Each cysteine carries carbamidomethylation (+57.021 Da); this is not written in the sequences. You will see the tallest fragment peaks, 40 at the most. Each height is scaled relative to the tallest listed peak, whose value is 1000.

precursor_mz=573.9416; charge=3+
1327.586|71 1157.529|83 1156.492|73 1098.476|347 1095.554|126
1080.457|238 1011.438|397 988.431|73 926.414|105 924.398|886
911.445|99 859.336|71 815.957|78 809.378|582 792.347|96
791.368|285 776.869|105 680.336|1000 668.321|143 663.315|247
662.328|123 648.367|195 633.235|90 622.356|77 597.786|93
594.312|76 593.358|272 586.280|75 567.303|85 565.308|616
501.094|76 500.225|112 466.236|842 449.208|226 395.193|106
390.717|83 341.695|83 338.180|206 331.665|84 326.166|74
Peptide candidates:
1. PAKPEVSSDEDVQYR | near certain, 99%
Modified residues: none | Chemical formula: C73H114N20O28 | Monoisotopic mass: 1718.8111 Da | Mass error: -4.7 ppm | Bonds covered: 8 of 14 | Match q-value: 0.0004 | From protein: Trifunctional enzyme subunit alpha, mitochondrial (Hadha, Q8BMS1) | Location: 662-676 | Termini: one end was not made by the enzyme | Order not shown by the fragments: P1-V6, Y14-R15
Fragment ions:
* 331.665 = y(5)-H2O 2+
* 338.180 = y(2)
* 449.208 = y(3)-NH3
* 466.236 = y(3)
* 565.308 = y(4)
* 622.356 = b(6)
* 662.328 = y(5)-H2O
* 663.315 = y(5)-NH3
* 680.336 = y(5)
* 791.368 = y(6)-H2O
* 792.347 = y(6)-NH3
* 809.378 = y(6)
* 911.445 = b(9)
* 924.398 = y(7)
* 1011.438 = y(8)
* 1080.457 = y(9)-H2O
* 1098.476 = y(9)

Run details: Sample from Mus musculus. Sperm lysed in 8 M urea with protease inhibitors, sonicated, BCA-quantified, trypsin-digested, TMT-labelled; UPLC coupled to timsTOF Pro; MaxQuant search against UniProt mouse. Experimental condition: material: sperm from caudal epididymis; time: 8 weeks old; multiplexed genotypes: Tmem232 knockout and wild type. Digestion protease: trypsin. The mass spectrometer was timsTOF Pro. Multiply charged fragments may be listed at their singly charged m/z, since the data were charge-deconvoluted.